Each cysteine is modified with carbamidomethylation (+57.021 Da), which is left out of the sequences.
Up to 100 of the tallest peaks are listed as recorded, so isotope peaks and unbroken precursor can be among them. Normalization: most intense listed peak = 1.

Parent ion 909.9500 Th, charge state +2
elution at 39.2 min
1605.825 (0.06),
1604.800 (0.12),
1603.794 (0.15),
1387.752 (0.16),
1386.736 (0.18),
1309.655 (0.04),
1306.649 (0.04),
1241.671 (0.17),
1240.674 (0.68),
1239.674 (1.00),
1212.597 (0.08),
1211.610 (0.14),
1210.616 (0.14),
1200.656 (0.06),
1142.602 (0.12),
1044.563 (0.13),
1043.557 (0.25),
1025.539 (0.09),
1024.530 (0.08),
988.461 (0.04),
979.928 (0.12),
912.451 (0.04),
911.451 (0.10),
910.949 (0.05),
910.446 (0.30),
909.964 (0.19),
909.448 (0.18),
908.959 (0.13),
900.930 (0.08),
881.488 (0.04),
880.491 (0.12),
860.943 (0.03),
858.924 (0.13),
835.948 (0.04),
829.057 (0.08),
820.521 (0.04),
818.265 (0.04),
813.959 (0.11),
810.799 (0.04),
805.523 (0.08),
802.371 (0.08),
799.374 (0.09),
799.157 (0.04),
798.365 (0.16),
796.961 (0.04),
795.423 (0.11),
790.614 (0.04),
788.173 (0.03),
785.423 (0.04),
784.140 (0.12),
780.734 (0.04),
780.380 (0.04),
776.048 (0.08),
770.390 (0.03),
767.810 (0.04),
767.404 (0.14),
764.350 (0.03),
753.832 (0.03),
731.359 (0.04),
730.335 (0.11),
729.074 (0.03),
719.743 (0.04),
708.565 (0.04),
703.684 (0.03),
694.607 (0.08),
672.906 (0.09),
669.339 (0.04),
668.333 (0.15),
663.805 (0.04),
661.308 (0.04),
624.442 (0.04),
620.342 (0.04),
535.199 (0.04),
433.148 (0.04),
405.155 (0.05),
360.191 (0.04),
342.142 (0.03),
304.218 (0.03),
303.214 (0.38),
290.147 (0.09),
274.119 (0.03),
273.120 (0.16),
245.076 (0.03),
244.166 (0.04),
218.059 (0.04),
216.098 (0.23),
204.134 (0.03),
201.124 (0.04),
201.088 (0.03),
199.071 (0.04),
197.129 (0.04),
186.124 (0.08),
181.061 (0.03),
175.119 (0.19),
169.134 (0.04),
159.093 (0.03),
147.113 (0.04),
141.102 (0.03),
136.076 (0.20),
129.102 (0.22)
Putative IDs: {"SQGCFPVYLVYSDKR": "99%"}
Molecular formula: C82H123N21O24S; Monoisotopic mass: 1817.8771 Da; Precursor mass error: +4.6 ppm; Intensity explained: 49%
Annotation: 175.119: y1 +R; 303.214: y2 +K; 668.333: y5 +YSD; 767.404: y6 +V; 880.491: y7 +L; 1043.557: y8 +Y; 1239.674: y10 +PV; 620.342: y10(2+); 1386.736: y11 +F; 1603.794: y13 +GC; 216.098: b2 +SQ; 273.120: b3 +G; 433.148: b4 +C; 1025.539: y8-H2O; 199.071: b2-NH3; 405.155: a4; 900.930: prec-H2O(2+); 169.134: internal PV-CO; 197.129: internal PV; 218.059: internal GC; 360.191: internal PVY; 136.076: immonium Y; 304.218: y2 13C; 669.339: y5 13C; 881.488: y7 13C; 1044.563: y8 13C; 1240.674: y10 13C; 1241.671: y10 13C2; 1604.800: y13 13C

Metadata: The sample was taken from Homo sapiens. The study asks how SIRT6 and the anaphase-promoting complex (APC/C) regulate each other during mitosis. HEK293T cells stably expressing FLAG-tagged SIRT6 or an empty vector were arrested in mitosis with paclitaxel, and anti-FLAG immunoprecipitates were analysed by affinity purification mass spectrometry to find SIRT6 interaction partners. Conditions of this sample: strain: HEK293T; material: cells; treatment: paclitaxel (mitotic arrest); time: mitosis; medium: DMEM with 10% fetal bovine serum; extract: anti-FLAG immunoprecipitation, in-gel digest. Protein cleavage by trypsin. Instrument and fragmentation method: Q Exactive HF, HCD.